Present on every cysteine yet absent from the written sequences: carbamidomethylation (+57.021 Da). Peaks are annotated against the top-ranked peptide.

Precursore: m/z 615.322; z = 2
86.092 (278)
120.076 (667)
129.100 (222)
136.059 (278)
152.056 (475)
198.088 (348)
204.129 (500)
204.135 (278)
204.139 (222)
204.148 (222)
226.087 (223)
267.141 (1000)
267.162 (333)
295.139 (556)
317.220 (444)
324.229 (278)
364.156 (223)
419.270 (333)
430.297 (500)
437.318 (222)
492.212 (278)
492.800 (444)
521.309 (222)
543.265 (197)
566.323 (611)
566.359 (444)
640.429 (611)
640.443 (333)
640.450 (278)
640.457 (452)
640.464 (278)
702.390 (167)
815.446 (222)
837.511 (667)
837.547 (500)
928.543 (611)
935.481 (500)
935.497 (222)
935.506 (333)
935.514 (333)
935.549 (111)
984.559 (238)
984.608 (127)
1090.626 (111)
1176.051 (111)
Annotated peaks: 204.135 (y2+) | 295.139 (b2+) | 317.220 (y3+) | 324.229 (int PLL) | 419.270 (y8-H3PO4++) | 430.297 (y4+) | 492.800 (y9-H3PO4++) | 566.323 (precursor-H3PO4++) | 640.443 (y6+) | 815.446 (b7-H3PO4+) | 837.511 (y8-H3PO4+) | 928.543 (b8-H3PO4+) | 935.497 (y8+)
Sequence: FFS[+79.9663]QPLLLGK
Estimated probability: 99%
Alternatives: -
PTMs: phosphorylation on S3
Theoretical neutral mass: 1228.6257 Da
Cleavages seen: 5 of 9
From protein: Malate dehydrogenase (mdh, P61891)
Position in protein: 263-272
Precursor neutral mass: 1228.629 Da

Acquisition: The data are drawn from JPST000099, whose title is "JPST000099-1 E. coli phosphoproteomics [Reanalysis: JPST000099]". The sample was taken from Escherichia coli. Sample conditions: extract: phosphopeptide enrichment. The protease used was trypsin. The data come from TripleTOF 5600.